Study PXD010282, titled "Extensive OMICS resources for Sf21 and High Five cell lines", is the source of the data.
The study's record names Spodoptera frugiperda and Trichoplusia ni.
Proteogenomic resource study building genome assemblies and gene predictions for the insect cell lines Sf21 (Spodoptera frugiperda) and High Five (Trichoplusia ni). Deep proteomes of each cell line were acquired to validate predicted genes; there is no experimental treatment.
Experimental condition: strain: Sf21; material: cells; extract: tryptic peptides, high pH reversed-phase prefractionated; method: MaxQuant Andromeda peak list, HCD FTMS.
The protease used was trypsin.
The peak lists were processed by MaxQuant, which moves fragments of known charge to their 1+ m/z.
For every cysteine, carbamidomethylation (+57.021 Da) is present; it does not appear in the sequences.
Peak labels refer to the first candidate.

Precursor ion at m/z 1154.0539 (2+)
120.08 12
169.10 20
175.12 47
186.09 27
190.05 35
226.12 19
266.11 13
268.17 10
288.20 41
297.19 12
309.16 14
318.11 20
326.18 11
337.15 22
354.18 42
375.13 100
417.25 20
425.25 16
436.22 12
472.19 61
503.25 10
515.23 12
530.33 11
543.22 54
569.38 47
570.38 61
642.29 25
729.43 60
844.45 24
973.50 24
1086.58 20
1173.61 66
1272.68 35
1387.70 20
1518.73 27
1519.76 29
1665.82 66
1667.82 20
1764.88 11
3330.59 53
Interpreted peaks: {"y1": 175.12, "y2": 288.20, "y3": 417.25, "y4": 530.33, "y6": 729.43, "y7": 844.45, "y8": 973.50, "y9": 1086.58, "y10": 1173.61, "y11": 1272.68, "y12": 1387.70, "y14": 1665.82, "y15": 1764.88, "b1": 190.05, "b2": 318.11, "b3": 375.13, "b4": 472.19, "b5": 543.22, "b6": 642.29, "a5": 515.23, "internal PA": 169.10, "internal QG": 186.09, "internal GPA": 226.12, "internal PAV": 268.17, "internal QGPA": 354.18, "imm F": 120.08}
Leading candidate: [Acetyl]-M[Oxidation]QGPAVFMDVSLEDQALELR
Assignment confidence: confident, 99%
Runners-up: none in contention
Modified residues: acetylation on the N-terminus and oxidation on M1; Molecular formula: C99H159N25O34S2; Calculated monoisotopic mass: 2306.0923 Da; Share of listed intensity explained: 72%; Cleavages seen: 17 of 19; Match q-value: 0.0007; From protein: Eukaryotic translation initiation factor 3 subunit M (LOC118263919, A0A2H1VD71); Position in protein: 1-20; Precursor neutral mass: 2306.093 Da